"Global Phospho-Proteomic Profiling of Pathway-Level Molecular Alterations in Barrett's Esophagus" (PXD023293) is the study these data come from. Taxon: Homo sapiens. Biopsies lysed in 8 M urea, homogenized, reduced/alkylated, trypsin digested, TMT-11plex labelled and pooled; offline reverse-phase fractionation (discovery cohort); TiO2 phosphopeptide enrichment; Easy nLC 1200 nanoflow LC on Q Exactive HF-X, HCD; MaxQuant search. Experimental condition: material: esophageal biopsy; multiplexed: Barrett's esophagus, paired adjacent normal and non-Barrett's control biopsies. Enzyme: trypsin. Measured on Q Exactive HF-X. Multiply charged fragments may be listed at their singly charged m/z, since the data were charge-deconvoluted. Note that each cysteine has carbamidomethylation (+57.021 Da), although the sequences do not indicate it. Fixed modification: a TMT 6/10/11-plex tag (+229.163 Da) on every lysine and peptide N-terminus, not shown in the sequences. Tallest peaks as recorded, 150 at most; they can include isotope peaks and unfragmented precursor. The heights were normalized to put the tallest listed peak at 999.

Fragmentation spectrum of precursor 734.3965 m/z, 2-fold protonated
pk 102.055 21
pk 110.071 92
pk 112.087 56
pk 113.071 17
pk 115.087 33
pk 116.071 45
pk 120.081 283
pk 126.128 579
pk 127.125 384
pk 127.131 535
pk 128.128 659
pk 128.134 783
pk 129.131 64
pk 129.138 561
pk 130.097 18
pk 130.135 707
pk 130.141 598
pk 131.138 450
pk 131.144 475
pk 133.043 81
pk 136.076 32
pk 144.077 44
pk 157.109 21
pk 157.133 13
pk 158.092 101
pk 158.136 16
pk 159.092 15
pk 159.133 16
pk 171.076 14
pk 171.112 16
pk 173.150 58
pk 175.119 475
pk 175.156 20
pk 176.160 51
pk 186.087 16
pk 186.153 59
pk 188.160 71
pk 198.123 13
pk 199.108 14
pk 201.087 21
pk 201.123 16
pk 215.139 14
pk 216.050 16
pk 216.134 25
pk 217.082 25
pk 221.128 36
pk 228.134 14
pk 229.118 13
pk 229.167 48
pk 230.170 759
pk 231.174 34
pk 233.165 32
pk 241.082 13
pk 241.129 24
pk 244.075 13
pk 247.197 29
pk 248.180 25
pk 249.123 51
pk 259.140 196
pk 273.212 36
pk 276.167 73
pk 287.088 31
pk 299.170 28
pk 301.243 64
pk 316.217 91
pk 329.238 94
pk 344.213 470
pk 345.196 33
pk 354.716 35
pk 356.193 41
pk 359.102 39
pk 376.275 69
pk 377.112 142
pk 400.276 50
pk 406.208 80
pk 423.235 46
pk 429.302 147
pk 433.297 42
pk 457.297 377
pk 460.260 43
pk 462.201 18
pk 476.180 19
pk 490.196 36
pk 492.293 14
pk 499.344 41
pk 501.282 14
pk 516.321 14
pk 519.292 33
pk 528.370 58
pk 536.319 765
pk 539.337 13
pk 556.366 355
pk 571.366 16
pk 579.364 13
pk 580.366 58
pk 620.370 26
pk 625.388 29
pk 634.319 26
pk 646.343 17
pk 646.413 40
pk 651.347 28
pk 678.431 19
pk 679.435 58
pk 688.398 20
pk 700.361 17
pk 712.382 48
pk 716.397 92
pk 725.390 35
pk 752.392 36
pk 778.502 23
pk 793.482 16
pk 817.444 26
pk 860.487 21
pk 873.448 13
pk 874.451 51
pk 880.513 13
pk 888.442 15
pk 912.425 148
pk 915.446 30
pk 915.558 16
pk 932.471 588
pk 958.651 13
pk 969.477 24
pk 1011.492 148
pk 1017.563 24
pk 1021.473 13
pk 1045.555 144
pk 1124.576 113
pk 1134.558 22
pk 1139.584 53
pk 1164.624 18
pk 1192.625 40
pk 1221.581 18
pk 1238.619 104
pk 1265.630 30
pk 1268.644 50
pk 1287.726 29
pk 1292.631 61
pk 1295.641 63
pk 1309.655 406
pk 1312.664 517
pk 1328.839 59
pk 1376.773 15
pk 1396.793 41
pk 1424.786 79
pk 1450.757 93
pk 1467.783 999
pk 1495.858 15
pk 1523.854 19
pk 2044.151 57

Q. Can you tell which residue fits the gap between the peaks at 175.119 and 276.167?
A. gap=101.048; residue=threonine (T); residue mass=101.048

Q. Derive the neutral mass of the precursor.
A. The expression (m/z − 1.00728) × 2 evaluates to 1466.778 Da.

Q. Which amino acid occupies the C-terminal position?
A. Arginine (R).

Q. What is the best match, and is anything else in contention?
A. {"NLVCTDLFTR": "99%"}

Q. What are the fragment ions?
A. 175.119 y1 +R, 276.167 y2 +T, 423.235 y3 +F, 536.319 y4 +L, 651.347 y5 +D, 752.392 y6 +T, 912.425 y7 +C, 1011.492 y8 +V, 1124.576 y9 +L, 344.213 b1 +N, 457.297 b2 +L, 556.366 b3 +V, 716.397 b4 +C, 817.444 b5 +T, 932.471 b6 +D, 1045.555 b7 +L, 1192.625 b8 +F, 157.109 y1-H2O, 158.092 y1-NH3, 259.140 y2-NH3, 406.208 y3-NH3, 519.292 y4-NH3, 634.319 y5-NH3, 539.337 b3-NH3, 915.446 b6-NH3, 316.217 a1, 429.302 a2, 528.370 a3, 688.398 a4, 1017.563 a7, 1164.624 a8, 725.390 p-H2O++, 1467.783 p, 201.123 int(DL-CO), 217.082 int(TD), 221.128 int(FT-CO), 229.118 int(DL), 249.123 int(FT), 359.102 int(CTD-H2O), 377.112 int(CTD), 476.180 int(VCTD), 490.196 int(CTDL), 112.087 immonium R-NH3, 120.081 immonium F, 133.043 immonium C(cam), 230.170 whole tag, 126.128 reporter ion, 127.125 reporter ion, 127.131 reporter ion, 128.128 reporter ion, 128.134 reporter ion, 129.131 reporter ion, 129.138 reporter ion, 130.135 reporter ion, 130.141 reporter ion, 131.138 reporter ion, 131.144 reporter ion, 231.174 whole tag iso1

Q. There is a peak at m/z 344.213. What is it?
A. Peak m/z 344.213 -> b1: the first residue (N), charge 1+.

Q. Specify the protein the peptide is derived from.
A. Probable ATP-dependent RNA helicase DDX6 (DDX6, P26196), residues 387 to 396.

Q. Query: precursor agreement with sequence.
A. Computed m/z 734.3950, giving +2.0 ppm error.

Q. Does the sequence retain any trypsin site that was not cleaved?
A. No missed sites.